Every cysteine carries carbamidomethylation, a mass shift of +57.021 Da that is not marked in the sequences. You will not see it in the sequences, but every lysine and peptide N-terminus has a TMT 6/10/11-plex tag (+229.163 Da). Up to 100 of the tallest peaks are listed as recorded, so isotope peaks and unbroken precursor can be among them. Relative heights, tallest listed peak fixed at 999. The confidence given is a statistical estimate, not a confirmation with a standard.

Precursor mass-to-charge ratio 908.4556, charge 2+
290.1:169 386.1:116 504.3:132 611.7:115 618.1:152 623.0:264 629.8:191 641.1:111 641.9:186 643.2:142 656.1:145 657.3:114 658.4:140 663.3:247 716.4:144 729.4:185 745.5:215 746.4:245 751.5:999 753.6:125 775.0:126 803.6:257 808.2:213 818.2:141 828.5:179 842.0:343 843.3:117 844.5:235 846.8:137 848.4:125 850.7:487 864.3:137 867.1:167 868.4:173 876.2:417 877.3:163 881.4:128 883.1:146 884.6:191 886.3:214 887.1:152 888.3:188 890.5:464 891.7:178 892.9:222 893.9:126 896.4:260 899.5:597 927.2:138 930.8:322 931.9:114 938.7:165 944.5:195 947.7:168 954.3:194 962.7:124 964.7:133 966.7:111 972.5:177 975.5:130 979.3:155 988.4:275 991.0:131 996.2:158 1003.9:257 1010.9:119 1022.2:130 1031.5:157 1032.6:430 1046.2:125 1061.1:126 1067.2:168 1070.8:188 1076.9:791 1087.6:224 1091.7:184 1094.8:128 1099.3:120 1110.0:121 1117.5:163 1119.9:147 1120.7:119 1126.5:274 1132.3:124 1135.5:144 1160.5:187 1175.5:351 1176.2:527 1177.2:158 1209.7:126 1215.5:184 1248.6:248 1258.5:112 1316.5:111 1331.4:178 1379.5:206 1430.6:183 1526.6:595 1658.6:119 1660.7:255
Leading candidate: GVNTGAVGSYIYDRD (high)
Modifications: only the fixed ones
Molecular formula: C76[13C]4H123N20[15N]O27
Precursor error: -1.9 ppm
Intensity explained: 21%
Cleavages seen: 11 of 14
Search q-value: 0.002
From protein: Cysteine-rich protein 2 (CRIP2, P52943)
Protein's organism: Homo sapiens
Precursor neutral mass: 1814.897 Da
Cleavage: one end was not made by the enzyme
Matched peaks:
ion	m/z
y2	290.1
y6	844.5
y8	988.4
y9	1087.6
y11	1215.5
y12	1316.5
y13	1430.6
b2	386.1
b5	658.4
b6	729.4
b7	828.5
b9	972.5
b10	1135.5
b11	1248.6
b13	1526.6
b14^2	842.0
b8-NH3	868.4
b10-H2O	1117.5
precursor-H2O^2	899.5

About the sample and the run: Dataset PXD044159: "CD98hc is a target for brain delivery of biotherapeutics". Species sampled: Homo sapiens. The peptides result from digestion with trypsin. Acquisition details: instrument Orbitrap Fusion, fragmentation CID. Expect fragment mass errors of up to 0.5 m/z.